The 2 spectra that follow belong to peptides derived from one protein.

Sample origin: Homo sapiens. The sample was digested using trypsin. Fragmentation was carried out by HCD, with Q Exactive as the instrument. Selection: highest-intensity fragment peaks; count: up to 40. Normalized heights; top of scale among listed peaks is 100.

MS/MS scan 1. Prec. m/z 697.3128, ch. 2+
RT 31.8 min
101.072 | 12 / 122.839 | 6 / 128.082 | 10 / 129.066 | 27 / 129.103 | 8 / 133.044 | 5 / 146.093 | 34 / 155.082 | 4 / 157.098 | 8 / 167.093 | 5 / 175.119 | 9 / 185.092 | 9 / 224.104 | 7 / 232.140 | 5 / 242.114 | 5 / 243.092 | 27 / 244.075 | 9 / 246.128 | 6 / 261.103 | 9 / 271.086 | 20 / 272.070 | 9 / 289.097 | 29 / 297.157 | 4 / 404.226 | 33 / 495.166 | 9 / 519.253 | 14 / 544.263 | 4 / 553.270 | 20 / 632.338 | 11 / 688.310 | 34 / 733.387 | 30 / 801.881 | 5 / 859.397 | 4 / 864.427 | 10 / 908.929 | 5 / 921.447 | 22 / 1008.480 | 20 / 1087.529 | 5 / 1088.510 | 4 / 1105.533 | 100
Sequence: QC[Carbamidomethyl]PSGMTLDATGR, confident
Identified fragments: 101.072 [a1] | 133.044 [Imm-C(cam)] | 157.098 [int PS-CO] | 175.119 [y1] | 185.092 [int PS] | 224.104 [int PSG-H2O] | 232.140 [y2] | 242.114 [int PSG] | 261.103 [a2] | 271.086 [b2-H2O] | 272.070 [b2-NH3] | 289.097 [b2] | 404.226 [y4] | 519.253 [y5] | 544.263 [y11-H2O^2+] | 553.270 [y11^2+] | 632.338 [y6] | 688.310 [p-H2O^2+] | 733.387 [y7] | 864.427 [y8] | 921.447 [y9] | 1008.480 [y10] | 1087.529 [y11-H2O] | 1088.510 [y11-NH3] | 1105.533 [y11]

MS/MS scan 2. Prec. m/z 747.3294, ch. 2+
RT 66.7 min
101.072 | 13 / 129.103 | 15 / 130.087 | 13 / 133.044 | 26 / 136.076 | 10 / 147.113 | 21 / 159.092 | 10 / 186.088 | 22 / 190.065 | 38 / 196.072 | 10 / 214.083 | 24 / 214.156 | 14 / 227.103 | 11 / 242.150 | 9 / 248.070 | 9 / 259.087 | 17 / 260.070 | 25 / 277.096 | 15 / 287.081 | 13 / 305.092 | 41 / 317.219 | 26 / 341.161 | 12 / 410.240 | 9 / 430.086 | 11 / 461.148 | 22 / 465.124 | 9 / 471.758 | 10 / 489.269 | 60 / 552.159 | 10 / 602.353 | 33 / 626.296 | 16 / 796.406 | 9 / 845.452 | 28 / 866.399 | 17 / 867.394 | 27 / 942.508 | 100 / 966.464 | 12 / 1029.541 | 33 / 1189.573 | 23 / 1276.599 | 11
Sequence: [Carbamidomethyl]-C[Carbamidomethyl]SC[Carbamidomethyl]SPGWIGDGIK, fairly confident
Identified fragments: 129.103 [y1-H2O] | 130.087 [y1-NH3] | 133.044 [Imm-C(cam)] | 147.113 [y1] | 159.092 [Imm-W] | 190.065 [a1] | 248.070 [int SC[Carbamidomethyl]] | 277.096 [a2] | 287.081 [b2-H2O] | 305.092 [b2] | 317.219 [y3] | 341.161 [int PGW] | 465.124 [b3] | 471.758 [y9^2+] | 489.269 [y5] | 552.159 [b4] | 602.353 [y6] | 626.296 [int PGWIGD] | 845.452 [y8] | 942.508 [y9] | 1029.541 [y10] | 1189.573 [y11] | 1276.599 [y12]

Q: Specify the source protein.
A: Fibrillin-1 (FBN1, P35555).